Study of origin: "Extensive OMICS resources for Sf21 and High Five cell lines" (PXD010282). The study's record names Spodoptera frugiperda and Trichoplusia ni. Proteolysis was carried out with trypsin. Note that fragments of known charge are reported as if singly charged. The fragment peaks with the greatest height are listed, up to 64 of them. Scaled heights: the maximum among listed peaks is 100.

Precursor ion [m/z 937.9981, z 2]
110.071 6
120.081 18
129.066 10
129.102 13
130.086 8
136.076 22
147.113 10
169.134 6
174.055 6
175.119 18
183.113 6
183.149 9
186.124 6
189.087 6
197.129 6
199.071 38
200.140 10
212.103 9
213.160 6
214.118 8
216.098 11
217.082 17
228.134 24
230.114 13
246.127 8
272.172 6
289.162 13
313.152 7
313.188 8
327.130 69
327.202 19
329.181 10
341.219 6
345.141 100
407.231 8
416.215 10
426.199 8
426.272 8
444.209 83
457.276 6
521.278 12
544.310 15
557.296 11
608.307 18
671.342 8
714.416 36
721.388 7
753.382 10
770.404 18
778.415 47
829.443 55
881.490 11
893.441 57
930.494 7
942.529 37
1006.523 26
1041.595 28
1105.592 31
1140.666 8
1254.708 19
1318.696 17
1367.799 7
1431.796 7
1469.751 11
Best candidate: DTQVINVVLDGLSNM(ox)LK (99%)
Formula: C80H139N21O28S; Theoretical neutral mass: 1873.9819 Da; Error: -0.1 ppm; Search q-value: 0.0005; Measured neutral mass: 1873.982 Da; Stretches of unproven order: D1-T2, M15-L16
Fragment annotation: y1-H2O = 129.102, y1-NH3 = 130.086, y1 = 147.113, NV-CO internal = 186.124, a2 = 189.087, b2-H2O = 199.071, QV-CO internal = 200.140, TQ-H2O internal = 212.103, VI internal = 213.160, NV internal = 214.118, b2 = 217.082, QV internal = 228.134, TQ internal = 230.114, NVV internal = 313.188, b3-H2O = 327.130, VIN internal = 327.202, TQV internal = 329.181, QVI internal = 341.219, b3 = 345.141, y3 = 407.231, a4 = 416.215, b4-H2O = 426.199, VINV internal = 426.272, b4 = 444.209, y4-CH4SO = 457.276, y4 = 521.278, y5-CH4SO = 544.310, b5 = 557.296, y5 = 608.307, b6 = 671.342, y7-CH4SO = 714.416, y6 = 721.388, b7-NH3 = 753.382, b7 = 770.404, y7 = 778.415, y8-CH4SO = 829.443, y8 = 893.441, y9-CH4SO = 942.529, y9 = 1006.523, y10-CH4SO = 1041.595, y10 = 1105.592, y11-CH4SO = 1140.666, y12-CH4SO = 1254.708, y12 = 1318.696, y13 = 1431.796